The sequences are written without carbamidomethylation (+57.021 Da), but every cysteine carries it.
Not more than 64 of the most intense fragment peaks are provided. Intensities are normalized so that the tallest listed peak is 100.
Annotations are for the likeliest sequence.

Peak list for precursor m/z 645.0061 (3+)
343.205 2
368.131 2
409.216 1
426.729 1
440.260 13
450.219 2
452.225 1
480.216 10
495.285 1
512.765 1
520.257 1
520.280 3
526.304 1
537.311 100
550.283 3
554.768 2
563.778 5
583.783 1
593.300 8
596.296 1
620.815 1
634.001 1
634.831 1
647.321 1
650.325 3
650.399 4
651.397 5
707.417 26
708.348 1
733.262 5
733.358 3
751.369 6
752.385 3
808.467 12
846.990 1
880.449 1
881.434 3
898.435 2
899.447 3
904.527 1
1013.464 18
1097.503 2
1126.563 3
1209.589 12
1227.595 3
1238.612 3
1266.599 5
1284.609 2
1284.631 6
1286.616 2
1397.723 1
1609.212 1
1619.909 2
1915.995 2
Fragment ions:
m/z 343.21: y_3 +PAR
m/z 440.26: y_4 +P
m/z 537.31: y_5 +P
m/z 550.28: y_11++
m/z 650.33: b_14++
m/z 520.28: y_5-NH3
Possible sequences:
#1 GPPPPPPPPHSSGPPPPPAR, probability 0.50
#2 anything else, probability 0.50
Precursor neutral mass: 1931.996 Da

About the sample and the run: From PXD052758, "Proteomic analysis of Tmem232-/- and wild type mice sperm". Biological source: Mus musculus. Sample details: material: sperm from caudal epididymis; time: 8 weeks old; multiplexed genotypes: Tmem232 knockout and wild type. Peptides were generated by digestion with trypsin. Source instrument: timsTOF Pro. These are deconvoluted peaks, so an ion of higher charge, the precursor included, can appear at its 1+ m/z.